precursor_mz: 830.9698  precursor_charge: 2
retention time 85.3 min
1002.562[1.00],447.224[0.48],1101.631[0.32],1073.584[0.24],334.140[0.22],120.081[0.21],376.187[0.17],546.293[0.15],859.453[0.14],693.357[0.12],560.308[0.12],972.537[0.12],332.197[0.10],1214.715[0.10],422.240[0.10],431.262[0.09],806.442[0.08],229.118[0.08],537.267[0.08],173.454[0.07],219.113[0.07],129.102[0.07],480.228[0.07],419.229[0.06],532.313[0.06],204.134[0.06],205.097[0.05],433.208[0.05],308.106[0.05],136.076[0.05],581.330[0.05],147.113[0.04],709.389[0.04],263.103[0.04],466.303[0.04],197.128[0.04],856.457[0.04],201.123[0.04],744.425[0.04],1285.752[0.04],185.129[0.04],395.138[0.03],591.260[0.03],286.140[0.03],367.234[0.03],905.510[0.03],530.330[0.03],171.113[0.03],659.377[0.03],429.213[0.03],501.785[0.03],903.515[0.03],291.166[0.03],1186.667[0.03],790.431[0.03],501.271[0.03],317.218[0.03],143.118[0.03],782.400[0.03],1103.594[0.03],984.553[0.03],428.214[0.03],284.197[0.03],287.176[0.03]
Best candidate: IDFAIVPVIGVDGAFK
Match probability: 99%
Modifications: none; Error: +0.9 ppm; Intensity explained: 71%; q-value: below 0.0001; Source protein: 5-formyltetrahydrofolate cyclo-ligase (SMUL_1123, A0AA86AKZ2); Organism: Sulfurospirillum multivorans; Precursor neutral mass: 1659.925 Da
Identified fragments:
* 120.08 = F immonium
* 129.10 = y1-H2O
* 143.12 = internal IG-CO
* 147.11 = y1
* 171.11 = internal IG
* 185.13 = internal AI
* 197.13 = internal VP
* 201.12 = a2
* 219.11 = internal FA
* 229.12 = b2
* 263.10 = internal DF
* 284.20 = internal AIV
* 332.20 = internal FAI
* 334.14 = internal DFA
* 367.23 = internal PVIG
* 376.19 = b3
* 419.23 = a4
* 422.24 = y4
* 429.21 = b4-H2O
* 447.22 = b4
* 466.30 = internal PVIGV
* 501.79 = y10 2+
* 532.31 = a5
* 537.27 = y5
* 560.31 = b5
* 581.33 = internal PVIGVD
* 659.38 = b6
* 693.36 = y7
* 806.44 = y8
* 905.51 = y9
* 984.55 = y10-H2O
* 1002.56 = y10
* 1101.63 = y11
* 1214.72 = y12
* 1285.75 = y13

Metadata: Organisms in this study: Sulfurospirillum multivorans and Sulfurospirillum cavolei NBRC 109482. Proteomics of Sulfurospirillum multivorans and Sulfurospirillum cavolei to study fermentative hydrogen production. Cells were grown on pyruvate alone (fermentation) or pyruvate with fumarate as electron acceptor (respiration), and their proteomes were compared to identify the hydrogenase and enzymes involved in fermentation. Recorded for this sample: material: cells; extract: crude extract, short SDS gel cleanup. The proteins underwent trypsin digestion. Instrument used: Orbitrap Fusion. Fragmentation used: HCD.